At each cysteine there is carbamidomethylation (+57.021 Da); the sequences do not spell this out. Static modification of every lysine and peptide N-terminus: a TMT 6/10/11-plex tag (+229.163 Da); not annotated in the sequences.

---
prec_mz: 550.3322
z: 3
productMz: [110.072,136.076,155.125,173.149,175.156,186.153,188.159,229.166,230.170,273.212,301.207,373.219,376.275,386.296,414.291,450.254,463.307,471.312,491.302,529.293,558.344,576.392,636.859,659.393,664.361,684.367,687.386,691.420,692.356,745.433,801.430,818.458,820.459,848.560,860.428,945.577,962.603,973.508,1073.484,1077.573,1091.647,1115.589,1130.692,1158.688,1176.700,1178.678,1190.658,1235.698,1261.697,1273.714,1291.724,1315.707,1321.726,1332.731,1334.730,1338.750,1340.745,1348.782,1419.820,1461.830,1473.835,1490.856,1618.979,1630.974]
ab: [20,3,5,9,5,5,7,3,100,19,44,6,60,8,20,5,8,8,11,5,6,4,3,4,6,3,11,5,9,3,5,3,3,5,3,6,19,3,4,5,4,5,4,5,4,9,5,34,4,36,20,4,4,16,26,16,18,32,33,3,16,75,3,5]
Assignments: 230.170 is intact tag; 273.212 is a1; 301.207 is b1; 376.275 is y1; 386.296 is a2; 414.291 is b2; 471.312 is b3; 491.302 is y2; 558.344 is b4; 659.393 is a5; 687.386 is b5; 801.430 is b6; 848.560 is y3; 945.577 is y4-NH3; 962.603 is y4; 1091.647 is y5; 1130.692 is a7; 1158.688 is b7; 1178.678 is y6; 1235.698 is y7; 1273.714 is b8; 1348.782 is y8
Best hit: AIGSENKDK (99%)
Monoisotopic mass: 1647.9764 Da
Error: -1.0 ppm
Share of listed intensity explained: 53%
Bonds covered: 8 of 8
Neutral mass: 1647.975 Da

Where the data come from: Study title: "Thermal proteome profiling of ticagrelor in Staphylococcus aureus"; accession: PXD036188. The sample under study is from Staphylococcus aureus. The sample: tmt mix: ticagrelor doses and temperatures (2D thermal proteome profiling). Proteolysis was carried out with trypsin. The instrument in this experiment was Q Exactive.